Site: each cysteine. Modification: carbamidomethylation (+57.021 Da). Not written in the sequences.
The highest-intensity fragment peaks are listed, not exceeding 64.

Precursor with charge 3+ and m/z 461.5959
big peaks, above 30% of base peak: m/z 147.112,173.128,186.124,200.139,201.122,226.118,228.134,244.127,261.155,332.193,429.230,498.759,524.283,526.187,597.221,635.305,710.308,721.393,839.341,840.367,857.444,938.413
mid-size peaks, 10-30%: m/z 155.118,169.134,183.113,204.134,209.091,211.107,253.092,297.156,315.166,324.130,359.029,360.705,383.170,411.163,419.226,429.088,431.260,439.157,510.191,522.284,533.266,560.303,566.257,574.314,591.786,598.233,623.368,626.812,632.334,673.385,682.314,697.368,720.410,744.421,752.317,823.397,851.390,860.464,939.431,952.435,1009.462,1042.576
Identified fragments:
- y1 +K, 147.112
- y2 +G, 204.134
- y4 +TN, 419.226
- y5 +N, 533.266
- y6 +V, 632.334
- y8 +PQ, 857.444
- y8 2+, 429.230
- b2 +IN, 228.134
- y2-H2O, 186.124
- b2-NH3, 211.107
- a2, 200.139
- int(VNT-H2O), 297.156
- int(VNT), 315.166
Candidate peptides:
1. INIGKPQVNTNGK (99%)
Mods: none; Elemental formula: C59H103N19O19; Intensity explained: 26%; Backbone bonds with an ion: 7 of 12; Measured neutral mass: 1381.766 Da; Termini: one end was not made by the enzyme; Stretches of unproven order: I1-N2, I3-K5, P6-Q7, T10-N11

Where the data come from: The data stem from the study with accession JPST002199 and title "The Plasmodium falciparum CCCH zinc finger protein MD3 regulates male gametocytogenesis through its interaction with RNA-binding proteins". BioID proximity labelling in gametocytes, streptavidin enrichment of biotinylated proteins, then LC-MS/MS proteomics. Conditions of this sample: organism: Plasmodium falciparum. The digesting enzyme was trypsin. Fragmentation was done with HCD.